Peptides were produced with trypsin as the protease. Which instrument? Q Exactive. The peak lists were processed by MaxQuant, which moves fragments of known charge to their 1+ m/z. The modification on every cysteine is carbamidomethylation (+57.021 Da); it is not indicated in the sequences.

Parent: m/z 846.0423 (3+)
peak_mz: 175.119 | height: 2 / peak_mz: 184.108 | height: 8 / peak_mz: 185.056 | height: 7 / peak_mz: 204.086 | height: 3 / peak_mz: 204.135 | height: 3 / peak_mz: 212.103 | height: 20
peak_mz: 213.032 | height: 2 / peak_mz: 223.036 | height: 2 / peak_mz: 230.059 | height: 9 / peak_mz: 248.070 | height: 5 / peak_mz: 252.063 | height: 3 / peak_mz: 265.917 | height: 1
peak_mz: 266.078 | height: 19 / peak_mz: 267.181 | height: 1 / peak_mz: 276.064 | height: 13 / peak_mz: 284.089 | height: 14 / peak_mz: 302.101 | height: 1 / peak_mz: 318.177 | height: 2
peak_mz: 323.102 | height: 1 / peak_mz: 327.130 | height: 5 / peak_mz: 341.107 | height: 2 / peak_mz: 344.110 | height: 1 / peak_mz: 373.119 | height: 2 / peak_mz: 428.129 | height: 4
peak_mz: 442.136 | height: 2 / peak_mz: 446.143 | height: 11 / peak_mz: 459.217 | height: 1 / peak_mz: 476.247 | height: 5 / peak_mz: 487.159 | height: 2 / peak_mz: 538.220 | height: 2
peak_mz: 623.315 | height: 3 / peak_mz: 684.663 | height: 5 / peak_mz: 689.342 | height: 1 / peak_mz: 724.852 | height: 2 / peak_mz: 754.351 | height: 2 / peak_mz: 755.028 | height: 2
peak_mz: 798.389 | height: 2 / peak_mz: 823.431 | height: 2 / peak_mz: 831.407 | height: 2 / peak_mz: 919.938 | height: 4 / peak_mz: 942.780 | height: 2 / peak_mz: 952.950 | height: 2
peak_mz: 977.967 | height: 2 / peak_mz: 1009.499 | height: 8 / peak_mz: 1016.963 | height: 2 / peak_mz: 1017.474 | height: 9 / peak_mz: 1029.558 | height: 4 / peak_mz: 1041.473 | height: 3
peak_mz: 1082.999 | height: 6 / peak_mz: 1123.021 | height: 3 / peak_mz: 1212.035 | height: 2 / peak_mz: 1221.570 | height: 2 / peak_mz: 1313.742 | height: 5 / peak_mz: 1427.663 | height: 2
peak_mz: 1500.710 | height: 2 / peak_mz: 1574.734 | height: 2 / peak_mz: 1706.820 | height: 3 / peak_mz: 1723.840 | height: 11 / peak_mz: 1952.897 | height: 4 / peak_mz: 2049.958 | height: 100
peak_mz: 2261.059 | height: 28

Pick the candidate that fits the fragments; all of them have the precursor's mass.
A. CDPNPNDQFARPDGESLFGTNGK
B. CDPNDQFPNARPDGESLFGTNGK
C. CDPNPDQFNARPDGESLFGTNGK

Answer: A

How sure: 99%
Fragment annotation:
- 184.108: internal-PN-CO
- 204.135: y2
- 212.103: internal-PN
- 248.070: a2
- 276.064: b2
- 284.089: internal-DGE-H2O
- 302.101: internal-DGE
- 318.177: y3
- 327.130: internal-DPN
- 373.119: b3
- 459.217: y5-NH3
- 476.247: y5
- 487.159: b4
- 623.315: y6
- 689.342: y13²⁺
- 724.852: y14²⁺
- 798.389: y15²⁺
- 823.431: y8
- 919.938: y17²⁺
- 1009.499: y10
- 1016.963: y19-NH3²⁺
- 1221.570: y12
- 1706.820: y16-NH3
- 1723.840: y16
- 1952.897: y18
- 2049.958: y19
- 2261.059: y21